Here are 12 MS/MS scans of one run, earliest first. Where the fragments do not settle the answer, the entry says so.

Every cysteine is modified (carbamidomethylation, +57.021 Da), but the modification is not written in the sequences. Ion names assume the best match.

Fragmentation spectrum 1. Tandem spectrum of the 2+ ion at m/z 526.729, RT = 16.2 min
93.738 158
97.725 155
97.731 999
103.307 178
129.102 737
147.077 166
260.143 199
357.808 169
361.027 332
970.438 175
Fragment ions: -
Possible sequences: {"KAQDNCCR picked at isotope +1": "60%", "something unlisted": "40%"}

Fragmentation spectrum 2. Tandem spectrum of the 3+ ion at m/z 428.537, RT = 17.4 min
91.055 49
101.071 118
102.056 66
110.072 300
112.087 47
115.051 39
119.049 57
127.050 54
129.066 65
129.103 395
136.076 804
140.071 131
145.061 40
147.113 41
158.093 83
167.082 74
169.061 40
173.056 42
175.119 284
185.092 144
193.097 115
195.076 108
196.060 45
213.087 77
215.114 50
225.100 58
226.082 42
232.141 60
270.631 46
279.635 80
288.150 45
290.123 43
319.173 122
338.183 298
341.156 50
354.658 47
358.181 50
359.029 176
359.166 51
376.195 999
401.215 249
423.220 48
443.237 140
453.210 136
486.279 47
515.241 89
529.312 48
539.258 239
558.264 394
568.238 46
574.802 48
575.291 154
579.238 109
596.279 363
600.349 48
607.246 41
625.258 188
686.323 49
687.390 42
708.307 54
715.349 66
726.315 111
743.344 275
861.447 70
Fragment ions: -
Possible sequences: no peptide assigned

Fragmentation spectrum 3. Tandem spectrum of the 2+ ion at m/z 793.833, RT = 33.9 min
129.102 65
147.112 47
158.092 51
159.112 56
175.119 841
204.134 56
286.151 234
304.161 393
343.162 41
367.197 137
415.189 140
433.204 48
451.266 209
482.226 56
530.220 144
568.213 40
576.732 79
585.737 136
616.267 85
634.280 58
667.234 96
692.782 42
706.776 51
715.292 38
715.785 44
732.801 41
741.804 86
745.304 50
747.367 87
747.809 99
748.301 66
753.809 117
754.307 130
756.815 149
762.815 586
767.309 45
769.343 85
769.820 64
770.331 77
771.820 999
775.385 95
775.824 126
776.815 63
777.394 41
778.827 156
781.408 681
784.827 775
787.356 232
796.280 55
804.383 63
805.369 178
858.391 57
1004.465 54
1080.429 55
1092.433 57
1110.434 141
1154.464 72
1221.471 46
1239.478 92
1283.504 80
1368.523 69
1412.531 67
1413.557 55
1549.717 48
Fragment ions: y1+ at 175.119, y2+ at 304.161, y3+ at 433.204, y5+ at 634.280, y6+ at 747.367, y9+ at 1004.465, b11+ at 1154.464, b12+ at 1283.504, y1-NH3+ at 158.092, y2-H2O+ at 286.151, y3-H2O+ at 415.189, y4-NH3+ at 530.220, y5-H2O+ at 616.267, y7-H2O+ at 858.391, y13-NH3++ at 741.804, a2+ at 159.112, p-H2O++ at 784.827
Possible sequences: {"SVTEQGAELSNEER with a calcium ion in place of two protons (+37.947 Da) (unlocalised)": "40%", "something unlisted": "60%"}

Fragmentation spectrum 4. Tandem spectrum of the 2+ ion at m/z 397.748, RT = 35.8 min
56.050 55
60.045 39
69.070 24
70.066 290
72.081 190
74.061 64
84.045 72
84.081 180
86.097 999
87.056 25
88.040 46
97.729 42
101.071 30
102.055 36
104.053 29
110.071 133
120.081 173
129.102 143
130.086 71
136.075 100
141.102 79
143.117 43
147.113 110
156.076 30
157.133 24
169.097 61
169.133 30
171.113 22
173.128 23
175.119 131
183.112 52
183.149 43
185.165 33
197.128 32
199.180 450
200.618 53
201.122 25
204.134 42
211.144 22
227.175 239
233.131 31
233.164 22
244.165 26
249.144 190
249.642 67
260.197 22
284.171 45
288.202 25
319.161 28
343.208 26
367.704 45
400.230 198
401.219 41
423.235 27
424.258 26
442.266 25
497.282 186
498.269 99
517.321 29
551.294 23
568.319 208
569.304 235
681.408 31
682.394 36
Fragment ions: y4+ at 400.230, y4++ at 200.618, y5+ at 497.282, y5++ at 249.144, y6+ at 568.319, y7+ at 681.408, b2+ at 227.175, y6-NH3+ at 551.294, a2+ at 199.180, int. AP-CO at 141.102, int. AP at 169.097, imm. P at 70.066, imm. L/I at 86.097, y4++ M+1 at 201.122
Possible sequences: {"ILAPPGGR[+14.0157]": "30%", "something unlisted": "70%"}

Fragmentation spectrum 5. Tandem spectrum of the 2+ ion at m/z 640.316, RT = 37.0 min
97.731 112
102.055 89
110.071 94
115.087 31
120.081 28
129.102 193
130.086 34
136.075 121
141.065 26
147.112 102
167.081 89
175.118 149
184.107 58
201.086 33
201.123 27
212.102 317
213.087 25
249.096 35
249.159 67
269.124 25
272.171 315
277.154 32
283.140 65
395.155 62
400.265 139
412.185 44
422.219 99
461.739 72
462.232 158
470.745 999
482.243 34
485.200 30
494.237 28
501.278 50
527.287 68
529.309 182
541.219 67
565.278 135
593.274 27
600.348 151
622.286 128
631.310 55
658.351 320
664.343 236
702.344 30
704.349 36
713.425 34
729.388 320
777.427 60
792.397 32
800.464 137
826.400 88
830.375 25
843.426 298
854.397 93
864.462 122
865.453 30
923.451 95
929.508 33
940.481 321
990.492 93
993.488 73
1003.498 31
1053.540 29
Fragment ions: y1+ at 175.118, y4+ at 494.237, y5+ at 565.278, y6+ at 664.343, y7+ at 777.427, y8+ at 864.462, y9+ at 993.488, y5-CH4SO+ at 501.278, y6-CH4SO+ at 600.348, y7-CH4SO+ at 713.425, y8-CH4SO+ at 800.464, y9-CH4SO+ at 929.508, b4-H2O+ at 269.124, b6-H2O+ at 485.200, p-H2O++ at 631.310, imm. E at 102.055
Possible sequences: {"AGGTESIVAAM[+15.9949]TR": "90%"}
Protein: Armadillo repeat-containing protein 6 (Armc6, Q8BNU0) | Protein positions: 334-346

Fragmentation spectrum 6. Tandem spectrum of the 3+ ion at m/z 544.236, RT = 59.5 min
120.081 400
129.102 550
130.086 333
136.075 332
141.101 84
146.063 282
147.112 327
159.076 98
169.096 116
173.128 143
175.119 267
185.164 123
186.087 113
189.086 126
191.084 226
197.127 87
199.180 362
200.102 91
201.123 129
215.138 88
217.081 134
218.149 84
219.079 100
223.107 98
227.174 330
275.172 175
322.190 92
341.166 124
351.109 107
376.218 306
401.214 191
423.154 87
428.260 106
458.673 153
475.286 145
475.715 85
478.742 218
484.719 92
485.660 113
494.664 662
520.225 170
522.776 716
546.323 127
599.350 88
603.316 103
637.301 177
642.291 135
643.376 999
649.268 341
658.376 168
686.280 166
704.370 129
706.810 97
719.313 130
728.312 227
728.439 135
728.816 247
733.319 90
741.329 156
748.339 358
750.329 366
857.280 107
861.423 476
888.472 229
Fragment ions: y1+ at 147.112, y2+ at 218.149, y3+ at 275.172, y4+ at 376.218, y5+ at 475.286, y6+ at 546.323, y7+ at 643.376, y7++ at 322.190, y10++ at 484.719, y13++ at 642.291, y14++ at 706.810, y15++ at 750.329, b2+ at 219.079, y1-H2O+ at 129.102, y1-NH3+ at 130.086, y2-NH3+ at 201.123, y10-H2O++ at 475.715, y15-H2O++ at 741.329, a2+ at 191.084
Possible sequences: {"MSESLDTADPAVTGAK plus a calcium ion in place of two protons (+37.947 Da), site not determined": "90%"}
Protein: Ras-related protein Rab-3A (Rab3a, P63011) | Protein positions: 187-202

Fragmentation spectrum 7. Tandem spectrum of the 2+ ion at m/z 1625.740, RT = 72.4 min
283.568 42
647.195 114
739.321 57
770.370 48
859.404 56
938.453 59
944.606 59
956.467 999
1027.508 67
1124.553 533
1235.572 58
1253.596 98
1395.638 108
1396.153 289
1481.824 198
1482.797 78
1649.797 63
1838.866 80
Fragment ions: y8+ at 859.404, y9+ at 956.467, y10+ at 1027.508, y11+ at 1124.553, y12+ at 1253.596, y19+ at 1838.866, y29++ at 1395.638, y9-H2O+ at 938.453, y12-H2O+ at 1235.572
Possible sequences: {"GEGESPPVNGTDEAAGATGDAIEPAPPSQEAEAK picked at isotope +1": "45%", "GEGESPPVN[+0.9840]GTDEAAGATGDAIEPAPPSQEAEAK": "15%", "something unlisted": "40%"}

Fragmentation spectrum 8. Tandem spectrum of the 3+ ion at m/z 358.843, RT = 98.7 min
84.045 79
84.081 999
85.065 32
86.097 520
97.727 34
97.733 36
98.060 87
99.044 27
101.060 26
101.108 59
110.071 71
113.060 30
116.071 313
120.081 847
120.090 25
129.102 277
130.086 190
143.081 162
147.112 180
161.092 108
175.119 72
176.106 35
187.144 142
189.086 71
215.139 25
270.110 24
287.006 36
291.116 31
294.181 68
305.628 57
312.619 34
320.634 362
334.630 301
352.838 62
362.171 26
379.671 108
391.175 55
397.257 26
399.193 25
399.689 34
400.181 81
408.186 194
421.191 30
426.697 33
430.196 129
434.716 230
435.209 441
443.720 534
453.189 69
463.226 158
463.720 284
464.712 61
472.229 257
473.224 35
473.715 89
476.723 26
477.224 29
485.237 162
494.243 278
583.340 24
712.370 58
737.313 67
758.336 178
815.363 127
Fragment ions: y1+ at 147.112, y6+ at 758.336, y6++ at 379.671, y7++ at 443.720, b2+ at 189.086, b6++ at 334.630, y1-H2O+ at 129.102, y1-NH3+ at 130.086, y7-H2O++ at 434.716, y7-NH3++ at 435.209, a2+ at 161.092, p-H2O+++ at 352.838, imm. K-NH3 at 84.081, imm. L/I at 86.097, imm. K at 101.108, imm. F at 120.081
Possible sequences: {"TSKPDTFIK plus a calcium ion in place of two protons (+37.947 Da), site not determined": "90%"}
Protein: Androglobin (Adgb, G3UZ78) | Protein positions: 1138-1146

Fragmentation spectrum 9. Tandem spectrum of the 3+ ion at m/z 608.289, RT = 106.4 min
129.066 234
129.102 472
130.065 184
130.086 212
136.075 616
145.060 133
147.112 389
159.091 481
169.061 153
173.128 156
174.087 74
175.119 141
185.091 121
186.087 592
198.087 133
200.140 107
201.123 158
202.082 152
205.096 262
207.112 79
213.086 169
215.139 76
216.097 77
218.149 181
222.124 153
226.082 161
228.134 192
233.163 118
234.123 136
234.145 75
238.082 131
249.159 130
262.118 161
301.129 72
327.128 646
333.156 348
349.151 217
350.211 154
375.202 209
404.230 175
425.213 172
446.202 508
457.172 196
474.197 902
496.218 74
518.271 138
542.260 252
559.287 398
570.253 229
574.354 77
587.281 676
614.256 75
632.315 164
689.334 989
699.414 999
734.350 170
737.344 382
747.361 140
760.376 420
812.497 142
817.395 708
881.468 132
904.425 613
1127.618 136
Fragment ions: y1+ at 147.112, y2+ at 218.149, y3+ at 404.230, y4+ at 518.271, y5+ at 632.315, y6+ at 689.334, y7+ at 760.376, y8+ at 817.395, y9+ at 904.425, b2+ at 213.086, b3+ at 327.128, b4+ at 474.197, b5+ at 587.281, b6+ at 734.350, y1-H2O+ at 129.102, y1-NH3+ at 130.086, y2-H2O+ at 200.140, y2-NH3+ at 201.123, b4-NH3+ at 457.172, b5-NH3+ at 570.253, a2+ at 185.091, a4+ at 446.202, a5+ at 559.287, int. GA at 129.066, int. SG at 145.060, int. GQ at 186.087, int. QS-H2O at 198.087, int. FG at 205.096, int. QS at 216.097, int. NF-CO at 234.123, int. NF at 262.118, int. NW at 301.129, int. FGQ at 333.156, int. NFI at 375.202, imm. W at 159.091
Possible sequences: {"PDNFIFGQSGAGNNWAK": "99%"}
Protein: Tubulin beta-3 chain (Tubb3, Q9ERD7) | Protein positions: 87-103

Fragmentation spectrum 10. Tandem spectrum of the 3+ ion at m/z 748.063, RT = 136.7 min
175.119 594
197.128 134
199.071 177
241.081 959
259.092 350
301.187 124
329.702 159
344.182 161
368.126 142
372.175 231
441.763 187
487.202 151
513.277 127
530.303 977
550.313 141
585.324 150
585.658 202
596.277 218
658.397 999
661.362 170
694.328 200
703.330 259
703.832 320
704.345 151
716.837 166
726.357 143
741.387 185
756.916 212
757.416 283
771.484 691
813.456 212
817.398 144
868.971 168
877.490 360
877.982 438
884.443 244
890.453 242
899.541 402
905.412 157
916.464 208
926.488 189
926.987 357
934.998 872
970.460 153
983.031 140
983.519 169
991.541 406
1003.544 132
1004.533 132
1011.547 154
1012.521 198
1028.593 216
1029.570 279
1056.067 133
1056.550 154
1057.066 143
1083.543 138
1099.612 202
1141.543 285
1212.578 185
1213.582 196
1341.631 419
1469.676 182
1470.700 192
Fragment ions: -
Possible sequences: no confident match

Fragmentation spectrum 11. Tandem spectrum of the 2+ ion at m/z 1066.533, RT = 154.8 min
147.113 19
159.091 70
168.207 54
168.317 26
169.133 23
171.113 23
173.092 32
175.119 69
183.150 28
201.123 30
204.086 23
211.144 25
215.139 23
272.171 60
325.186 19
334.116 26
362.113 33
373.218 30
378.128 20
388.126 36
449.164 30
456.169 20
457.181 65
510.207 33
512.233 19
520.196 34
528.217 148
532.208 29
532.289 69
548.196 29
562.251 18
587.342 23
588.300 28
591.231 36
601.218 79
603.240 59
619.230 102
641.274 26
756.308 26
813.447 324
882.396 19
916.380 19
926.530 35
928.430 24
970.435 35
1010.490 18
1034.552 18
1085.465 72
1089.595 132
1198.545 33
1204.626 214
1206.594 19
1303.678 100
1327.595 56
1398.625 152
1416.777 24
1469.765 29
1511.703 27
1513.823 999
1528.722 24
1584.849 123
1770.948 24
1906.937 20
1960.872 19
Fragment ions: y1+ at 175.119, y2+ at 272.171, y3+ at 373.218, y5+ at 587.342, y7+ at 813.447, y8+ at 926.530, y9+ at 1089.595, y10+ at 1204.626, y11+ at 1303.678, y12+ at 1416.777, y13+ at 1513.823, y14+ at 1584.849, y15+ at 1770.948, b4+ at 362.113, b5+ at 548.196, b6+ at 619.230, b9+ at 928.430, b6-H2O+ at 601.218, b13-H2O+ at 1398.625, a4+ at 334.116, a5+ at 520.196, a6+ at 591.231, int. PL-CO at 183.150, int. PL at 211.144, int. TI at 215.139, int. PLVDY at 588.300, imm. W at 159.091
Possible sequences: {"SGGCWAPLVDYLPETITPR": "99%"}
Protein: Protein furry homolog (Fry, E9Q8I9) | Protein positions: 1616-1634

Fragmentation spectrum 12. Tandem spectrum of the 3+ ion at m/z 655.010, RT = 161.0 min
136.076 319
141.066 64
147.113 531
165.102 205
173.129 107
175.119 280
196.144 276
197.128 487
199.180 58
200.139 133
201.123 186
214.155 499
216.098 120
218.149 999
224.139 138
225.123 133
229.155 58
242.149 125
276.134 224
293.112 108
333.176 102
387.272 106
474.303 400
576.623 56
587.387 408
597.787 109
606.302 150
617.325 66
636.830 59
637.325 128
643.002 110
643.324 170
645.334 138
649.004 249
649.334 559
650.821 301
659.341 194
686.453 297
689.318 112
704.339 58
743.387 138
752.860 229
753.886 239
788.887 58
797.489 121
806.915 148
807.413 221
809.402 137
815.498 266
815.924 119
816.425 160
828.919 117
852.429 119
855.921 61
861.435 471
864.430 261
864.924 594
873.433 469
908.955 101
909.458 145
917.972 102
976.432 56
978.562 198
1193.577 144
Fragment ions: y1+ at 147.113, y2+ at 218.149, y3+ at 333.176, y11+ at 1193.577, y14++ at 753.886, y16++ at 861.435, y17++ at 917.972, b2+ at 242.149, y2-H2O+ at 200.139, y2-NH3+ at 201.123, y15-NH3++ at 809.402, y16-H2O++ at 852.429, y17-NH3++ at 909.458, b2-H2O+ at 224.139, b2-NH3+ at 225.123, a2+ at 214.155, p-H2O+++ at 649.004, p-NH3+++ at 649.334
Possible sequences: {"QLSQSLLPAIVELAEDAK with a potassium ion in place of a proton (+37.956 Da) (unlocalised)": "40%", "something unlisted": "60%"}

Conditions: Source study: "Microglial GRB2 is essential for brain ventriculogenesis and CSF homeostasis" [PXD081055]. This sample is of Mus musculus origin. The study asks how loss of the adaptor protein GRB2 in microglia affects brain development and cerebrospinal fluid homeostasis. Whole brains from control (Grb2 fl/fl) mice and hydrocephalic mice with microglia-specific Grb2 deletion (Cx3cr1-Cre Grb2 fl/fl) were compared by label-free proteomics. Sample details: material: whole brain; genotype: microglia-specific Grb2 knockout (Cx3cr1-Cre Grb2 fl/fl); health: hydrocephalus. Proteolysis: trypsin. Precursors were fragmented using HCD; instrument: Q Exactive Plus.